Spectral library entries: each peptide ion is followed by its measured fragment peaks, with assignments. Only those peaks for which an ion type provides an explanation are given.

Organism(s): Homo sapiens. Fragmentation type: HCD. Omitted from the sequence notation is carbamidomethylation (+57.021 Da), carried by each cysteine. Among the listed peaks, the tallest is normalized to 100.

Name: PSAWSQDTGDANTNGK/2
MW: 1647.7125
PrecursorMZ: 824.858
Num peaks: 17
159.091 15 imm(W)
167.081 22 b(2)-H2O
185.091 22 b(2)
204.133 12 y(2)
238.117 59 b(3)-H2O
256.127 95 b(3)
318.176 16 y(3)
414.212 54 a(4)
442.209 25 b(4)
604.302 53 y(6)
772.322 17 b(7)
776.352 20 y(8)
816.343 18 p-NH3²⁺
877.398 54 y(9)
992.426 57 y(10)
1207.524 100 y(12)
1393.599 20 y(13)
P(correct): 99%

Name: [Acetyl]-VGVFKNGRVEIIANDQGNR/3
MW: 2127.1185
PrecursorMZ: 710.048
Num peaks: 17
175.119 15 y(1)
229.119 8 internal VE
474.243 42 y(4)
491.278 14 b(9)-H2O²⁺
500.289 22 b(9)²⁺
564.809 26 b(10)²⁺
589.271 17 y(5)
621.347 15 b(11)²⁺
703.316 63 y(6)
757.325 4 y(7)-NH3
774.350 100 y(7)
887.435 69 y(8)
900.498 12 b(8)
1000.523 38 y(9)
1112.523 4 y(10)-NH3
1129.566 50 y(10)
1228.649 20 y(11)
P(correct): 99%

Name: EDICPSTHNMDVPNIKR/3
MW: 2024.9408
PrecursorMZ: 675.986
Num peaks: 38
175.119 50 y(1)
211.118 4 internal TH-CO
212.103 8 internal PN
217.082 15 a(2)
227.065 32 b(2)-H2O
239.113 10 internal TH
245.076 76 b(2)
246.127 4 internal IC-CO
252.109 8 internal HN
274.122 10 internal IC
303.213 10 y(2)
312.154 18 internal DVP
314.199 25 y(5)²⁺
330.165 4 a(3)
340.149 11 b(3)-H2O
358.160 16 b(3)
416.298 9 y(3)
423.198 10 internal PSTH
498.178 9 internal HNMD
530.340 11 y(4)
537.240 12 internal PSTHN
603.808 9 y(10)-NH3²⁺
610.368 11 y(5)-NH3
612.321 32 y(10)²⁺
627.393 100 y(5)
662.839 12 y(11)²⁺
706.357 19 y(12)²⁺
726.460 63 y(6)
746.377 19 y(13)-NH3²⁺
754.884 71 y(13)²⁺
825.897 9 y(14)-H2O²⁺
826.385 17 y(14)-NH3²⁺
834.899 24 y(14)²⁺
841.487 34 y(7)
972.527 32 y(8)
1086.566 54 y(9)
1282.477 5 b(11)-H2O
1411.715 5 y(12)
P(correct): 99%

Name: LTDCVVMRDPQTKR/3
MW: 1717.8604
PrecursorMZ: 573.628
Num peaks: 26
101.071 7 imm(Q)
112.088 4 imm(R-NH3)
133.043 4 imm(C(cam))
158.092 9 y(1)-NH3
175.119 50 y(1)
185.092 4 internal DP-CO
187.144 31 a(2)
197.129 8 b(2)-H2O
213.087 4 internal DP
215.139 14 b(2)
226.118 10 internal PQ
276.066 8 internal DC
312.154 3 b(3)-H2O
315.191 9 y(5)²⁺
450.754 3 y(7)²⁺
502.245 4 internal VMRD
516.276 8 y(8)²⁺
565.808 24 y(9)²⁺
612.346 8 y(5)-NH3
615.346 15 y(10)²⁺
629.373 100 y(5)
686.849 4 y(11)-NH3²⁺
695.359 42 y(11)²⁺
752.870 40 y(12)²⁺
803.394 36 y(13)²⁺
1090.492 3 b(9)
P(correct): 99%